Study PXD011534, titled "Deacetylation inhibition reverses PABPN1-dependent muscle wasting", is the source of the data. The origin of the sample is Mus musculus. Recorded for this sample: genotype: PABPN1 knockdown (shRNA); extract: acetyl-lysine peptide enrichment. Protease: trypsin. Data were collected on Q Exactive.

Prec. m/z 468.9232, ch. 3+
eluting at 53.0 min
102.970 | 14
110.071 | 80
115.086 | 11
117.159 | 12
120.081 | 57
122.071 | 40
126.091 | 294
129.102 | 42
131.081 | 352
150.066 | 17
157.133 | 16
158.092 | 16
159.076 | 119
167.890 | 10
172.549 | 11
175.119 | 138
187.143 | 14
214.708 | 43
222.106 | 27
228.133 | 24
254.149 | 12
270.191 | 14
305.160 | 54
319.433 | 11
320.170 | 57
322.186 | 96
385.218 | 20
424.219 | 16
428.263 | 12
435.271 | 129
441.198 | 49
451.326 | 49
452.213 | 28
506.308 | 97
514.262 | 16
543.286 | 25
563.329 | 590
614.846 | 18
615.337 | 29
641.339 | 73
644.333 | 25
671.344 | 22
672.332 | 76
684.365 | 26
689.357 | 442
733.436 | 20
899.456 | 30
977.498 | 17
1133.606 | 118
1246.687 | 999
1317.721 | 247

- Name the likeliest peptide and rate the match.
  SALRDEK[+42.0106]GALFR - 99%

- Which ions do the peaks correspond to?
  120.081 -> Imm-F; 126.091 -> Imm-K(ac)-NH3; 131.081 -> a2; 158.092 -> y1-NH3; 159.076 -> b2; 175.119 -> y1; 228.133 -> int(K[+42.0106]G); 254.149 -> b3-H2O; 270.191 -> int(LR); 305.160 -> y2-NH3; 322.186 -> y2; 385.218 -> int(LRD); 428.263 -> b4; 435.271 -> y3; 506.308 -> y4; 514.262 -> int(LRDE); 543.286 -> b5; 563.329 -> y5; 614.846 -> y10-H2O^2; 615.337 -> y10-NH3^2; 644.333 -> a6; 672.332 -> b6; 733.436 -> y6; 899.456 -> b8; 977.498 -> y8; 1133.606 -> y9; 1246.687 -> y10; 1317.721 -> y11

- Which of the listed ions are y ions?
  y1, y2, y3, y4, y5, y6, y8, y9, y10 and y11.

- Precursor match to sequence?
  The theoretical value, m/z 468.9246, yields a relative error of -3.1 ppm.

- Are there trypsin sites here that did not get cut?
  1 left uncut: after R4.

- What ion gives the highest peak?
  Peak at m/z 1246.687, assigned y10: the last 10 residues (LRDEKGALFR), charge 1+.